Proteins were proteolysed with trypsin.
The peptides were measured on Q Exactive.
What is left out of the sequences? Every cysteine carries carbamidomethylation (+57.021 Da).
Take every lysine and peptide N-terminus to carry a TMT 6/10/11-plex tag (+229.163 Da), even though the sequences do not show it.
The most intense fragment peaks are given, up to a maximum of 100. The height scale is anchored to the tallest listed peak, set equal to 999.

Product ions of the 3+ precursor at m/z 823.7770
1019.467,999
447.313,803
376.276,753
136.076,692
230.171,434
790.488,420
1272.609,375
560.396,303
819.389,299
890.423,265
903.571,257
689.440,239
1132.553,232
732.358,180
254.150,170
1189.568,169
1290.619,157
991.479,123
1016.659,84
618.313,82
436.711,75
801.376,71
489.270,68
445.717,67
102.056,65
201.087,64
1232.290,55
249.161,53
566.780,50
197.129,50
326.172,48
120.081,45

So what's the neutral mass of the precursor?
2468.309 Da, obtained as 3 × (m/z − 1.00728).

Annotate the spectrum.
376.28 [y1 +K]; 447.31 [y2 +A]; 560.40 [y3 +L]; 689.44 [y4 +E]; 790.49 [y5 +T]; 903.57 [y6 +L]; 1016.66 [y7 +L]; 489.27 [b2 +MQ]; 618.31 [b3 +E]; 732.36 [b4 +N]; 819.39 [b5 +S]; 890.42 [b6 +A]; 1019.47 [b7 +E]; 1132.55 [b8 +L]; 1189.57 [b9 +G]; 1290.62 [b10 +T]; 801.38 [b5-H2O]; 1272.61 [b10-H2O]; 991.48 [a7]; 201.09 [internal-AE]; 102.06 [E immonium]; 136.08 [Y immonium]; 230.17 [tag ion]

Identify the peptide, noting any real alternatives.
1. MQENSAELGTYLLTELAK (almost certain, 99%)

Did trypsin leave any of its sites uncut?
There are none.